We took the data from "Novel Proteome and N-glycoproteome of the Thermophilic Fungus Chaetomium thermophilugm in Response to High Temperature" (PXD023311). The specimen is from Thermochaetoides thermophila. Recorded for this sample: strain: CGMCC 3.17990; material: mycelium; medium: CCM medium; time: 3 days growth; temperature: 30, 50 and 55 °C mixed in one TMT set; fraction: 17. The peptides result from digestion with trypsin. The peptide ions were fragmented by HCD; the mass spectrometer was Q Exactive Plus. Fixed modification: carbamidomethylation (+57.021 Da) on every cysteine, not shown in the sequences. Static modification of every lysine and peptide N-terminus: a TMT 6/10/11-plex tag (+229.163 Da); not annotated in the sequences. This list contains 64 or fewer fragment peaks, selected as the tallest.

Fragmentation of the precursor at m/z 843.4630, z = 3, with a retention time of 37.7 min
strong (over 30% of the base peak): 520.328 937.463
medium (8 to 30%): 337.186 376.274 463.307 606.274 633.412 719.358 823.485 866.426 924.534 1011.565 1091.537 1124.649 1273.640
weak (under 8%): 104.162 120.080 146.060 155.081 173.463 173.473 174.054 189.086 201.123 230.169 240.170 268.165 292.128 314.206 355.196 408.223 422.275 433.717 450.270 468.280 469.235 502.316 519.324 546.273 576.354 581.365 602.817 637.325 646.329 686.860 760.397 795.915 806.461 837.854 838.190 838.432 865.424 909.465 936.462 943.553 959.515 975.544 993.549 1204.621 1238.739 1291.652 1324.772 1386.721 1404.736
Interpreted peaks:
376.274: y1
463.307: y2
520.328: y3
633.412: y4
823.485: y5
924.534: y6
1011.565: y7
1124.649: y8
1324.772: y10
606.274: b3
719.358: b4
866.426: b5
937.463: b6
1091.537: b8
1204.621: b9
1291.652: b10
1404.736: b11
502.316: y3-H2O
806.461: y5-NH3
993.549: y7-H2O
1273.640: b10-H2O
1386.721: b11-H2O
838.432: a5
909.465: a6
155.081: internal PG
189.086: internal ST
201.123: internal LS
268.165: internal PGL
292.128: internal TW(kyn)
314.206: internal LSI
355.196: internal PGLS
468.280: internal PGLSI
581.365: internal PGLSIL
120.080: Imm-F
230.169: tag ion
Possible sequences:
#1 CTDIFAPGLSILSTW(kyn)IGSK | 0.90
Explained intensity: 80%; Bonds covered: 15 of 18; Species: Chaetomium thermophilum; Neutral mass: 2527.367 Da; Residues whose order the peaks leave open: C1-D3, P7-G8